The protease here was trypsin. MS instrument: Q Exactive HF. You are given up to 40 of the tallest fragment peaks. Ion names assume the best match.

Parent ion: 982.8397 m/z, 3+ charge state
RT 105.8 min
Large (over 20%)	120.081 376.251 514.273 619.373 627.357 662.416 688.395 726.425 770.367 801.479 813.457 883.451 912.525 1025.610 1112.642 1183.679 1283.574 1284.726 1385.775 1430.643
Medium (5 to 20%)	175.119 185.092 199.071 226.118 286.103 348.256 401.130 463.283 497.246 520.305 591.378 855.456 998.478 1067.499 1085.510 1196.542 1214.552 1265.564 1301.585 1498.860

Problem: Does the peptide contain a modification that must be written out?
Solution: Yes, it is modified: a TMTpro tag on the N-terminus and trioxidation on C5.

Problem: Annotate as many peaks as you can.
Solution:
ion	m/z
Imm-F	120.081
y1	175.119
internal-PQ	226.118
a1	348.256
b1	376.251
b2	463.283
y4-NH3	497.246
y4	514.273
b3	520.305
a4	591.378
b4	619.373
y5	627.357
y6	726.425
b5	770.367
y7	813.457
a6	855.456
b6	883.451
y8	912.525
b7	998.478
y9	1025.610
b8-H2O	1067.499
b8	1085.510
y10	1112.642
y11	1183.679
b9-H2O	1196.542
b9	1214.552
b10-H2O	1283.574
y12	1284.726
b10	1301.585
y13	1385.775
b11-H2O	1430.643
y14	1498.860

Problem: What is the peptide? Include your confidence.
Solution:
- [TMTpro]-ASGVC[Trioxidation]IDSESFLTTASIVSVLPQNR: probable, 90%